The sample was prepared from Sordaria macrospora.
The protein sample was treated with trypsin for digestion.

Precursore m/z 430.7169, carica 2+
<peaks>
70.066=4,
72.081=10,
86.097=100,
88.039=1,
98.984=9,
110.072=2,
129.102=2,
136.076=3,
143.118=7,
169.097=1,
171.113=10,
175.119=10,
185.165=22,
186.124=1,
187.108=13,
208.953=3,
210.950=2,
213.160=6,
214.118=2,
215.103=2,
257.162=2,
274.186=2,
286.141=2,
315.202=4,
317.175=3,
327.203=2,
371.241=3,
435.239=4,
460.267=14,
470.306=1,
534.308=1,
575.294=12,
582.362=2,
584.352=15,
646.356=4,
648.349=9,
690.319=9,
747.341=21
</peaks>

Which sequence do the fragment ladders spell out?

Precursor: m/z 430.7169; charge: 2+; neutral mass: 859.419 Da.

y ions, from the C-terminus, starting at water plus a proton (19.018):
y1 175.119: +156.101 = R
y2 274.186: +99.067 = V
y3 460.267: +186.081 = W
y4 575.294: +115.027 = D
y5 690.319: +115.025 = D
y6 747.341: +57.022 = G
Delta mass, final y ion to intact peptide (MH+): 113.09 = L/I

Reading from the N-terminal end, the b series starts at a proton (1.007):
b2 171.113: +170.106 = a gap that fits A + V, or G + L/I (order open)
b3 286.141: +115.028 = D

Spectrum assigned to LGDDWVR (calc. 859.419 Da). The mass differences alone cannot distinguish L from I.

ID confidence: very high, 99%
Marked peaks: 175.119 -> y1; 274.186 -> y2; 460.267 -> y3; 575.294 -> y4; 690.319 -> y5; 747.341 -> y6; 171.113 -> b2; 286.141 -> b3; 257.162 -> y2-NH3; 143.118 -> a2; 72.081 -> imm V; 86.097 -> imm L/I; 88.039 -> imm D
Likely co-fragmented peptide: LVNVLM[+15.9949]R, charge 2, m/z 430.75; its peaks: 213.160 -> b2; 327.203 -> b3; 435.239 -> y3; 534.308 -> y4; 648.349 -> y5